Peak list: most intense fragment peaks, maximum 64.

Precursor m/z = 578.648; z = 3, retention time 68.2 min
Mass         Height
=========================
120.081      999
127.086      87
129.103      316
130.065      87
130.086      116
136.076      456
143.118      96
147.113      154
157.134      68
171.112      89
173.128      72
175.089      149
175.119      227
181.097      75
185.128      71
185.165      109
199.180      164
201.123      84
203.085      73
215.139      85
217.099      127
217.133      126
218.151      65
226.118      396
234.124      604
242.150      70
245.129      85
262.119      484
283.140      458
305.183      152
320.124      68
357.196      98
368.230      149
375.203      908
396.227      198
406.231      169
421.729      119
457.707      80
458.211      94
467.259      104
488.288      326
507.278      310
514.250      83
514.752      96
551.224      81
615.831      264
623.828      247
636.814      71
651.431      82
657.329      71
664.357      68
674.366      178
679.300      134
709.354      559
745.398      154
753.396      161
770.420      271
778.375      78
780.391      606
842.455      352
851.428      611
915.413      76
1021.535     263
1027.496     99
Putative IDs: {"NFLIPQGLAAMATTSAK": "99%"}
Explained intensity: 69%
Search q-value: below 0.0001
Measured neutral mass: 1732.922 Da
Residues whose order the peaks leave open: N1-F2, P5-Q6, M11-A12
What each peak is:
120.081  imm. F
375.203  b3
851.428  y9
780.391  y8
234.124  a2
709.354  y7
262.119  b2
283.140  int(PQG)
226.118  int(PQ)
488.288  b4
129.103  y1-H2O
507.278  y5
770.420  b7
1021.535  y11
623.828  y13 2+
396.227  int(IPQG)
406.231  y4
753.396  b7-NH3
147.113  y1
305.183  y3
175.089  int(AM-CO)
130.086  y1-NH3
467.259  int(PQGLA)
357.196  b3-H2O
143.118  int(GL-CO)
171.112  int(GL)
201.123  y2-NH3
203.085  int(AM)
185.128  int(LA)
242.150  int(GLA)
157.134  int(LA-CO)
218.151  y2

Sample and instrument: The sample was obtained from Maribacter sp. MAR_2009_72. Enzyme: trypsin. Run on Q Exactive HF, fragmented with HCD.